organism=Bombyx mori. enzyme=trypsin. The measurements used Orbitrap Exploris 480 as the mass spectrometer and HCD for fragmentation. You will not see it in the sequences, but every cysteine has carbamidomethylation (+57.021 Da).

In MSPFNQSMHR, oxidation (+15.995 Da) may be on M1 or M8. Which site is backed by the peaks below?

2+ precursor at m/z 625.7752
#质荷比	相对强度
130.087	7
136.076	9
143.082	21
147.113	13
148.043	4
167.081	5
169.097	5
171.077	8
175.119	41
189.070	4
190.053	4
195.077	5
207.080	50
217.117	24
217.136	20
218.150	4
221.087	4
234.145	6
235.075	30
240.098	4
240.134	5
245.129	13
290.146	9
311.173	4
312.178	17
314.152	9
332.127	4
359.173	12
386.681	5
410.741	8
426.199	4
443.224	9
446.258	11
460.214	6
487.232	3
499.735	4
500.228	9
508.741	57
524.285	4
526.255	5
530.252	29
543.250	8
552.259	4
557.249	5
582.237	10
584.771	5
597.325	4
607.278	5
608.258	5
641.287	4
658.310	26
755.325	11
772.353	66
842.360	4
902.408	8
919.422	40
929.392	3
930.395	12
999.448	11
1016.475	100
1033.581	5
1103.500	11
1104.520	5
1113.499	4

The modification is located at M1, i.e. M[Oxidation]SPFNQSMHR. Ion evidence (y8++ at 508.741, y6 at 772.353 and y8 at 1016.475) fits M1, not M8.

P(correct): 0.99
Labelled peaks: {"b2-CH4SO": 171.077, "y1": 175.119, "a2": 207.080, "internal-PF-CO": 217.136, "b2": 235.075, "internal-PF": 245.129, "y2": 312.178, "b3": 332.127, "internal-PFN": 359.173, "y6++": 386.681, "y3": 443.224, "y7++": 460.214, "internal-PFNQ": 487.232, "y8-H2O++": 499.735, "y8-NH3++": 500.228, "y8++": 508.741, "y4": 530.252, "y9-H2O++": 543.250, "y9++": 552.259, "y5-NH3": 641.287, "y5": 658.310, "y6-NH3": 755.325, "y6": 772.353, "y7": 919.422, "y8-NH3": 999.448, "y8": 1016.475, "y9": 1103.500}